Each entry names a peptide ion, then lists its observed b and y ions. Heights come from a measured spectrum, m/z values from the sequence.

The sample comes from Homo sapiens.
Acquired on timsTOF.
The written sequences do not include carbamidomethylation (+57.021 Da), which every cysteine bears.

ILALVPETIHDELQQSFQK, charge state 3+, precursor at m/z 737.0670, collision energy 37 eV
227.1754 517 b(2)
255.1396 258 y(4) 2+
298.2125 258 b(3)
411.2966 400 b(4)
422.2398 277 y(3)
509.2718 236 y(4)
510.3650 191 b(5)
630.3044 441 y(10) 2+
637.3304 344 y(5)
686.8464 449 y(11) 2+
737.3702 34 y(12) 2+
765.3890 453 y(6)
801.8915 344 y(13) 2+
850.4179 999 y(14) 2+
878.4730 86 y(7)
899.9521 303 y(15) 2+
956.4942 82 y(16) 2+
992.0128 460 y(17) 2+
1007.5156 236 y(8)
1048.5548 213 y(18) 2+
1122.5426 221 y(9)
1259.6014 153 y(10)

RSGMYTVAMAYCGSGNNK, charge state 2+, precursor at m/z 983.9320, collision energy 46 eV
432.2201 969 y(4)
576.2736 99 y(6)
795.3818 386 b(7)
866.4189 999 b(8)
899.3676 465 y(8)
1068.4965 643 b(10)
1101.4452 435 y(10)
1172.4823 119 y(11)
1372.5984 396 y(13)

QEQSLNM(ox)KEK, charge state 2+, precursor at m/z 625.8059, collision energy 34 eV
258.1085 234 b(2)
473.1991 410 b(4)
551.2858 549 y(4)
665.3287 166 y(5)
778.4128 320 y(6)
865.4448 734 y(7)
975.4564 171 b(8)
993.5034 999 y(8)
1104.4990 266 b(9)

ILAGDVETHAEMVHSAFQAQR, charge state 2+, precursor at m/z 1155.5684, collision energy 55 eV
374.2146 892 y(3)
502.2732 446 y(4)
649.3416 589 y(5)
807.4108 999 y(7)
944.4697 161 y(8)

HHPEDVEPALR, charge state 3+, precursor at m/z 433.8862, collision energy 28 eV
275.1251 165 b(2)
308.6273 641 b(5) 2+
456.2929 999 y(4)
501.2205 229 b(4)
585.3355 367 y(5)
616.2474 330 b(5)
715.3158 289 b(6)
928.4734 174 y(8)

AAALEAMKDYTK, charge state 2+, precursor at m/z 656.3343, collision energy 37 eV
214.1186 420 b(3)
248.1605 326 y(2)
327.2027 274 b(4)
411.2238 407 y(3)
456.2453 116 b(5)
526.2507 493 y(4)
527.2824 47 b(6)
654.3457 776 y(5)
658.3229 43 b(7)
785.3862 510 y(6)
786.4178 86 b(8)
856.4233 999 y(7)
901.4448 210 b(9)
985.4659 986 y(8)
1064.5081 236 b(10)
1098.5499 274 y(9)
1165.5558 223 b(11)
1169.5870 630 y(10)

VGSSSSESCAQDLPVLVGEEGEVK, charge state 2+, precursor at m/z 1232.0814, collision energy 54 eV
418.1932 621 b(5)
561.2878 792 y(5)
721.2999 329 b(8)
747.3519 938 y(7)
846.4203 634 y(8)
952.3677 999 b(10)
959.5044 646 y(9)
1155.6256 816 y(11)
1308.5372 743 b(13)

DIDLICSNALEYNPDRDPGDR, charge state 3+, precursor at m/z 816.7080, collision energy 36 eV
229.1183 347 b(2)
344.1452 416 b(3)
444.2201 468 y(4)
457.2293 999 b(4)
570.3134 699 b(5)
602.7707 462 y(10) 2+
715.3482 445 y(6)
723.8340 404 y(12) 2+
730.3440 243 b(6)
817.3760 768 b(7)
859.8901 439 y(15) 2+
939.9054 733 y(16) 2+
996.4474 456 y(17) 2+
1002.4561 58 b(9)
1052.9895 450 y(18) 2+
1110.5029 144 y(19) 2+
1115.5402 404 b(10)

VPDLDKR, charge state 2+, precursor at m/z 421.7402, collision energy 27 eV
303.2139 513 y(2)
418.2408 633 y(3)
531.3250 966 y(4)
540.2664 453 b(5)
646.3519 999 y(5)
743.4046 633 y(6)

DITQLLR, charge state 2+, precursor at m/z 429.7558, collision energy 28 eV
229.1183 94 b(2)
288.2030 52 y(2)
330.1660 269 b(3)
401.2871 121 y(3)
529.3456 448 y(4)
630.3933 999 y(5)
684.3926 96 b(6)

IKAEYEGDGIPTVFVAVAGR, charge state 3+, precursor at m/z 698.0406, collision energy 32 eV
303.1775 263 y(3)
402.2459 304 y(4)
442.2660 154 b(4)
473.2831 579 y(5)
508.7980 999 y(10) 2+
538.7666 208 b(10) 2+
565.3400 150 y(11) 2+
572.3515 644 y(6)
587.2930 307 b(11) 2+
605.3293 140 b(5)
637.8168 215 b(12) 2+
687.3510 162 b(13) 2+
719.4199 659 y(7)
734.3719 128 b(6)
760.8852 241 b(14) 2+
791.3934 99 b(7)
810.4194 63 b(15) 2+
818.4883 538 y(8)
845.9380 138 b(16) 2+
906.4203 133 b(8)
919.5359 314 y(9)
963.4418 273 b(9)
1016.5887 579 y(10)
1076.5259 210 b(10)
1186.6942 198 y(12)
1274.6263 150 b(12)
1373.6947 80 b(13)
1520.7632 270 b(14)

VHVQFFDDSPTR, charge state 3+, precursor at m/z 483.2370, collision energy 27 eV
336.2030 449 b(3)
373.2194 828 y(3)
460.2514 591 y(4)
464.2616 567 b(4)
575.2784 367 y(5)
611.3300 999 b(5)
690.3053 780 y(6)
758.3984 236 b(6)
837.3737 136 y(7)
873.4254 59 b(7)
988.4523 53 b(8)